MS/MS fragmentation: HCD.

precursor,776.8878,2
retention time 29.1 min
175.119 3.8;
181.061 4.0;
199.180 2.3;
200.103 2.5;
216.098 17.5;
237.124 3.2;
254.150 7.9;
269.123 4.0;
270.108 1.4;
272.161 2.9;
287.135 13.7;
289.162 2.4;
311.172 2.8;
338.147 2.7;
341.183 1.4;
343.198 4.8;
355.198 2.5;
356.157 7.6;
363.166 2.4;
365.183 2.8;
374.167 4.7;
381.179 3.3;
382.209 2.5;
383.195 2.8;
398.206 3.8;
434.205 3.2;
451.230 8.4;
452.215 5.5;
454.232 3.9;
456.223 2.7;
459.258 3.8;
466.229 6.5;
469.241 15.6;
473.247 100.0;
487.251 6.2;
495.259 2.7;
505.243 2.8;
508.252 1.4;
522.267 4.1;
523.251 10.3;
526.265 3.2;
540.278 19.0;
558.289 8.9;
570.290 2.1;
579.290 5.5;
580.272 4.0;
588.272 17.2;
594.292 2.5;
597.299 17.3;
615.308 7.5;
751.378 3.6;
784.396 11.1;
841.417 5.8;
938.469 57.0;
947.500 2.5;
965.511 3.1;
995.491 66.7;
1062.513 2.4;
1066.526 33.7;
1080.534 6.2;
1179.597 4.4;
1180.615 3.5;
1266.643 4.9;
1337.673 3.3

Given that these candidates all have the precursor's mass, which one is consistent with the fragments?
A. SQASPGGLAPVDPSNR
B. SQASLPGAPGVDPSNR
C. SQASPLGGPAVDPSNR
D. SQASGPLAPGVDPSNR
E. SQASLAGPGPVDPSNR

E.

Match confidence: 0.99
Peak assignments:
y4: 473.247
y10: 995.491
y9: 938.469
y11: 1066.526
b6-H2O: 540.278
b2: 216.098
b7-H2O: 597.299
y5: 588.272
b5-H2O: 469.241
b3: 287.135
y7: 784.396
b6: 558.289
int(GPV): 254.150
b4-H2O: 356.157
b7: 615.308
int(PGPVD): 466.229
b5: 487.251
b12: 1080.534
y8: 841.417
y13: 1266.643
int(ASLA): 343.198
b4: 374.167
b3-H2O: 269.123
y1: 175.119
a5: 459.258
b9-H2O: 751.378
y14: 1337.673
b11: 965.511
int(ASL): 272.161
y4-NH3: 456.223
int(QA): 200.103
b11-H2O: 947.500
y2: 289.162
b12-H2O: 1062.513
b3-NH3: 270.108